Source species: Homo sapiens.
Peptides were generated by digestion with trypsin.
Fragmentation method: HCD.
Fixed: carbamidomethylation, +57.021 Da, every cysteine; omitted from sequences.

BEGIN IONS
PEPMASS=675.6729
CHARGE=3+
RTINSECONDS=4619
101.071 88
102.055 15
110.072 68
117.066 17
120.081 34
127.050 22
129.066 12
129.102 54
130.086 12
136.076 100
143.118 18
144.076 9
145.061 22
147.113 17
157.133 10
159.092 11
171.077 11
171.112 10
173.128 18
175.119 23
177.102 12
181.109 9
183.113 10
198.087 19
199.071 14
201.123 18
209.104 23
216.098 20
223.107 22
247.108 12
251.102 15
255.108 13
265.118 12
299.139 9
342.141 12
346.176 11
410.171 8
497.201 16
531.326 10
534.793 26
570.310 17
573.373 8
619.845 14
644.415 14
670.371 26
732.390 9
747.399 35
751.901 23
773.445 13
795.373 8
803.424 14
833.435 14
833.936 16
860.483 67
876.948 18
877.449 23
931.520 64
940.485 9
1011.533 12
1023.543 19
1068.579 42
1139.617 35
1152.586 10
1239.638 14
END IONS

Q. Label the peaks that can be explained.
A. 147.113 = y1, 531.326 = y4, 747.399 = y6, 860.483 = y7, 931.520 = y8, 1068.579 = y9, 534.793 = y9 2+, 1139.617 = y10, 570.310 = y10 2+, 619.845 = y11 2+, 670.371 = y12 2+, 751.901 = y13 2+, 833.435 = y14 2+, 876.948 = y15 2+, 145.061 = b2, 129.102 = y1-H2O, 130.086 = y1-NH3, 127.050 = b2-H2O, 255.108 = b3-H2O, 342.141 = b4-H2O, 117.066 = a2, 143.118 = internal VA-CO, 171.112 = internal VA, 173.128 = internal TV-CO, 181.109 = internal AH-CO, 183.113 = internal TV-H2O, 198.087 = internal SQ-H2O, 201.123 = internal TV, 209.104 = internal AH, 216.098 = internal SQ, 223.107 = internal SY-CO, 247.108 = internal YT-H2O, 251.102 = internal SY, 265.118 = internal YT, 101.071 = immonium Q, 102.055 = immonium E, 110.072 = immonium H, 136.076 = immonium Y, 833.936 = y14 2+ isotope, 877.449 = y15 2+ isotope

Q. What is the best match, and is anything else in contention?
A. {"GSQSYYTVAHAISERVEK": "99%"}

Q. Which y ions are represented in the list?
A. y1, y4, y6, y7, y8, y9, y10, y11, y12, y13, y14 and y15.

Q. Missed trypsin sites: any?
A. The missed-cleavage count is 1, with no cut after R15.